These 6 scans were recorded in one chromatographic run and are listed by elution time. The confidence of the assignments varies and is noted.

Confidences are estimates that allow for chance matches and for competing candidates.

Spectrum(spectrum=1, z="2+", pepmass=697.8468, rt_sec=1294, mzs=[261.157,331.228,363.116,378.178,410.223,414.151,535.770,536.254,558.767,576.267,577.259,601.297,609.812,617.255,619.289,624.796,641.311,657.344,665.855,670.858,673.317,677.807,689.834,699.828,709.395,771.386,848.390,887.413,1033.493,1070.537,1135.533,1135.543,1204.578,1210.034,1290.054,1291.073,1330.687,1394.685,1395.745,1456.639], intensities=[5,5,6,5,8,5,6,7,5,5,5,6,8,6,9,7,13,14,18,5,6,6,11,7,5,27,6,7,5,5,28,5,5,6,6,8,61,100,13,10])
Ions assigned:
261.157: b(2)+
558.767: y(9)-H2O++
576.267: b(9)++
624.796: b(10)++
641.311: y(10)++
771.386: y(6)+
848.390: b(7)+
1033.493: y(8)+
1070.537: y(9)-CH4SO+
1394.685: precursor+
Likeliest peptide: IFTFDHSM(+15.99)RPK
Match confidence: very strong

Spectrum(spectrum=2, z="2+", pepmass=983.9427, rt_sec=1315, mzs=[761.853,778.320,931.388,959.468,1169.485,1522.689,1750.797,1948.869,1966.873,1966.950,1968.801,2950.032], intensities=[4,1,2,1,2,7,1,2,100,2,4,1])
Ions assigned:
761.853: y(13)++
1169.485: y(10)+
1522.689: y(13)+
1750.797: y(15)+
1966.873: precursor+
Likeliest peptide: SELDPQKPYNC(+57.02)EASNSK
Match confidence: weak

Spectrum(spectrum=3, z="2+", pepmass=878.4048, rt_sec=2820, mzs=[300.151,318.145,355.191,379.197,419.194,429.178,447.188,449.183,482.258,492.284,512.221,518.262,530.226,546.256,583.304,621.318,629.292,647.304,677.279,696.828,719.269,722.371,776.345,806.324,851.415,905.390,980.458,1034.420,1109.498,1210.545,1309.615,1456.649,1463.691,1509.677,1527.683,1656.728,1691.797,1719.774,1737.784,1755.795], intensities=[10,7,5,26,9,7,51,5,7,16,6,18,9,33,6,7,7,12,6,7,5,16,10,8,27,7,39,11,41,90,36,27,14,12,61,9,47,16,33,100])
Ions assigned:
300.151: b(3)+
318.145: internal-AM(+15.99)V
379.197: y(3)+
419.194: a(4)+
429.178: b(4)-H2O+
447.188: b(4)+
482.258: b(5)-CH4SO+
492.284: y(4)+
518.262: a(5)+
546.256: b(5)+
583.304: b(6)-CH4SO+
621.318: y(5)+
629.292: b(6)-H2O+
647.304: b(6)+
722.371: y(6)+
776.345: b(7)+
851.415: y(7)+
905.390: b(8)+
980.458: y(8)+
1034.420: b(9)+
1109.498: y(9)+
1210.545: y(10)+
1309.615: y(11)+
1456.649: y(12)+
1463.691: y(13)-CH4SO+
1509.677: y(13)-H2O+
1527.683: y(13)+
1656.728: y(14)+
1755.795: precursor+
Likeliest peptide: VEAM(+15.99)VTEEETEITMK
Match confidence: very strong

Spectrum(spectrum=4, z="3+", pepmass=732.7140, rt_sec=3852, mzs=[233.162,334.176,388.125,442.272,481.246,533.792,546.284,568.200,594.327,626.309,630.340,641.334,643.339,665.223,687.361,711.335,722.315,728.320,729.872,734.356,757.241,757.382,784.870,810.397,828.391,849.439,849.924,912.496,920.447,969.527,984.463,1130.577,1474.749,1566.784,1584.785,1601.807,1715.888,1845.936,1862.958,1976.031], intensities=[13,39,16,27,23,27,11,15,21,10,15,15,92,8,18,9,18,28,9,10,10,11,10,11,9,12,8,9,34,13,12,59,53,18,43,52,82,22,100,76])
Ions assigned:
334.176: b(3)+
481.246: b(4)+
546.284: y(5)+
594.327: b(5)+
626.309: y(6)-NH3+
630.340: b(11)-NH3++
643.339: y(6)+
687.361: y(12)++
757.382: y(7)+
849.439: y(15)-H2O++
849.924: y(15)-NH3++
920.447: y(8)+
1130.577: y(10)+
1474.749: y(13)+
1584.785: y(14)-H2O+
1715.888: y(15)+
1845.936: y(16)-NH3+
1862.958: y(16)+
1976.031: y(17)+
Likeliest peptide: GYIFIQTDKPIYNPGENVK
Match confidence: very strong

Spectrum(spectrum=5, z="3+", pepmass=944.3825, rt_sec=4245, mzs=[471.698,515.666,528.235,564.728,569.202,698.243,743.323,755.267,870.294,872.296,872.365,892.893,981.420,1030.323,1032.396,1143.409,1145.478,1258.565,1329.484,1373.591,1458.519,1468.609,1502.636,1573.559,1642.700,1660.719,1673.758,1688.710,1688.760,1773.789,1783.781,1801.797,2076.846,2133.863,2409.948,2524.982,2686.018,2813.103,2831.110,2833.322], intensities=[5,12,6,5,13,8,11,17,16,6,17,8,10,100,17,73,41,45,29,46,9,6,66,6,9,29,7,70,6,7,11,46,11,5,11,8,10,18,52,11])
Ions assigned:
515.666: y(8)++
528.235: b(4)+
564.728: b(9)-NH3++
569.202: y(4)+
698.243: y(5)+
743.323: b(6)+
755.267: y(6)+
870.294: y(7)+
872.365: b(7)+
892.893: b(14)-NH3++
981.420: b(15)++
1030.323: y(8)+
1032.396: b(8)+
1143.409: y(9)+
1145.478: b(9)+
1258.565: b(10)+
1329.484: y(10)+
1373.591: b(11)+
1458.519: y(11)+
1502.636: b(12)+
1573.559: y(12)+
1660.719: a(13)+
1688.710: b(13)+
1773.789: a(14)+
1783.781: b(14)-H2O+
1801.797: b(14)+
2076.846: b(16)+
2133.863: b(17)+
2409.948: b(19)+
2524.982: b(20)+
2831.110: precursor+
Likeliest peptide: RC(+57.02)PNSQEC(+57.02)LLDEWIC(+57.02)DGEM(+15.99)DC(+57.02)K
Match confidence: very strong

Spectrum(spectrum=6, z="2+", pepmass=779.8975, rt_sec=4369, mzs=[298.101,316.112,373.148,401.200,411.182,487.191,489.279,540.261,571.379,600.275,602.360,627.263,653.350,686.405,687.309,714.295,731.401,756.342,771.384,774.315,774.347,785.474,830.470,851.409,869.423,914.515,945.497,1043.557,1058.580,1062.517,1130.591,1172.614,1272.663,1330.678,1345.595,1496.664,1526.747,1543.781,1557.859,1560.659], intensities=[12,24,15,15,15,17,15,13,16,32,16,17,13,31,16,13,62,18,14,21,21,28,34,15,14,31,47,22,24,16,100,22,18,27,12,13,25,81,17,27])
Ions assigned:
373.148: b(3)+
487.191: b(4)+
489.279: y(5)+
600.275: b(5)+
602.360: y(6)+
731.401: y(7)+
771.384: precursor-NH3++
830.470: y(8)+
Likeliest peptide: (-17.03)-QNFNLEVELSVAGR
Match confidence: very strong

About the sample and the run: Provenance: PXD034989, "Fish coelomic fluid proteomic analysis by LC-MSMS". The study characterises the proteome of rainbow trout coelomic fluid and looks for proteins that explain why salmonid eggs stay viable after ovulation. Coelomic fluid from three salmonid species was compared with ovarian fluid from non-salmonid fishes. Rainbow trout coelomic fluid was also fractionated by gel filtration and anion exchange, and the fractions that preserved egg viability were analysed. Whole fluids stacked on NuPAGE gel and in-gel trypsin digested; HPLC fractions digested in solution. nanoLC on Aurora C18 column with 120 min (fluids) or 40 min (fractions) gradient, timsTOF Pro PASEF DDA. The proteins were cleaved with trypsin. Tandem mass spectra were obtained on timsTOF Pro.